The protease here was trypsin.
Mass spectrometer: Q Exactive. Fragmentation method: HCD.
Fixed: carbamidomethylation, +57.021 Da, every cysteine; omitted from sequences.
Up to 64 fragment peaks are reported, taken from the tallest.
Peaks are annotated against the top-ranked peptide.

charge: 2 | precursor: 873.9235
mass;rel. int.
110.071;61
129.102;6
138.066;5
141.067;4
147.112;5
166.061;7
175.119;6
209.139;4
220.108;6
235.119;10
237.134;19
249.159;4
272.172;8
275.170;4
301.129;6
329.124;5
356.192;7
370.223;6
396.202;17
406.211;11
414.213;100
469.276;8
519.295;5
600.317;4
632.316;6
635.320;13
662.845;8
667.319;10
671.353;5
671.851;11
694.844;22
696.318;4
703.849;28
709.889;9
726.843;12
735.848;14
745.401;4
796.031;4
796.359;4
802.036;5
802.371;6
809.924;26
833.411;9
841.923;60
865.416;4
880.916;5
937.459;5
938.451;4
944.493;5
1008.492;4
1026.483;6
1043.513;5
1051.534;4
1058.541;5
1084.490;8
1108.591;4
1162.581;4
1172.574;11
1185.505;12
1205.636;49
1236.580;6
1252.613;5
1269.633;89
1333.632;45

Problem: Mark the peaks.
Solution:
414.213	b3
1269.633	y12-CH4SO
110.071	Imm-H
841.923	parent-CH4SO++
1333.632	y12
703.849	y13-CH4SO++
396.202	b3-H2O
735.848	y13++
635.320	y12-CH4SO++
1172.574	y11-CH4SO
667.319	y12++
175.119	y1
632.316	y6-CH4SO
1236.580	y11
1058.541	y10-CH4SO
944.493	y9-CH4SO
937.459	y8
696.318	y6
745.401	y7-CH4SO
1051.534	b9
938.451	b8
865.416	parent-NH3++
1008.492	y9
249.159	a2

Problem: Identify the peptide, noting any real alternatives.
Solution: LYHPNNAQLGM(ox)AVM(ox)R
ID confidence: 0.99